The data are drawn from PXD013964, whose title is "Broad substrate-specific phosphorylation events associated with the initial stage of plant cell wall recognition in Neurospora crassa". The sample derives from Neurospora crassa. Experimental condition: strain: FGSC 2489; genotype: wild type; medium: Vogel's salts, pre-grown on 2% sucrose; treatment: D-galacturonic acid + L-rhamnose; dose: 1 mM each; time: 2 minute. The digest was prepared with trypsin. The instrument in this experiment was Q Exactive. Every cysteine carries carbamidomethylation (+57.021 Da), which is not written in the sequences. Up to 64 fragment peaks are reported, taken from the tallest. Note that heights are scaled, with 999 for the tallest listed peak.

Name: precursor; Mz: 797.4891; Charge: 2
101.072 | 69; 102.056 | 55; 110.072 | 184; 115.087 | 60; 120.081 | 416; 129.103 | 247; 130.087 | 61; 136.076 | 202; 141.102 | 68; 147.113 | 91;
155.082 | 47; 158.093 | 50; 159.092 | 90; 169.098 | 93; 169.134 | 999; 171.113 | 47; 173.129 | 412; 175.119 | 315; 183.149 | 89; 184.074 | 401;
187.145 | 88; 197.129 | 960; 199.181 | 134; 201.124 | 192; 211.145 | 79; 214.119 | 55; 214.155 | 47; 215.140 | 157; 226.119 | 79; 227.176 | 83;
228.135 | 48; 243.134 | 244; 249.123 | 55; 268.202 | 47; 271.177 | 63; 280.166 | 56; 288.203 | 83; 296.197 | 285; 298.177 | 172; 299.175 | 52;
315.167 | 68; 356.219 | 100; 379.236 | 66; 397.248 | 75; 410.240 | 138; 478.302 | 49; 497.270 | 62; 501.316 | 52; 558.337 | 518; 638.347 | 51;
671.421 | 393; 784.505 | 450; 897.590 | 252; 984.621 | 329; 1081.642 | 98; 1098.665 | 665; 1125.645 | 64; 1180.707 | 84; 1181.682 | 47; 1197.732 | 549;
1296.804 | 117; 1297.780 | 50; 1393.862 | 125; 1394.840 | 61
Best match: SLPVVNSLLLGNVLR - almost certain, 99%
Calculated monoisotopic mass: 1592.9614 Da; Precursor mass error: +1.4 ppm; Explained intensity: 71%; Bond coverage: 12 of 14; Taxon: Neurospora crassa
Annotation:
m/z 158.093: y1-NH3
m/z 169.134: int(PV-CO)
m/z 171.113: int(LG)
m/z 173.129: a2
m/z 175.119: y1
m/z 183.149: int(LP-CO)
m/z 197.129: int(PV)
m/z 199.181: int(LL-CO)
m/z 201.124: b2
m/z 211.145: int(LP)
m/z 214.119: int(VN)
m/z 227.176: int(LL)
m/z 271.177: y2-NH3
m/z 280.166: b3-H2O
m/z 288.203: y2
m/z 296.197: int(PVV)
m/z 298.177: b3
m/z 315.167: int(NSL)
m/z 379.236: b4-H2O
m/z 397.248: b4
m/z 410.240: int(PVVN)
m/z 478.302: b5-H2O
m/z 497.270: int(PVVNS)
m/z 501.316: y4
m/z 558.337: y5
m/z 671.421: y6
m/z 784.505: y7
m/z 897.590: y8
m/z 984.621: y9
m/z 1081.642: y10-NH3
m/z 1098.665: y10
m/z 1180.707: y11-NH3
m/z 1197.732: y11
m/z 1296.804: y12
m/z 1393.862: y13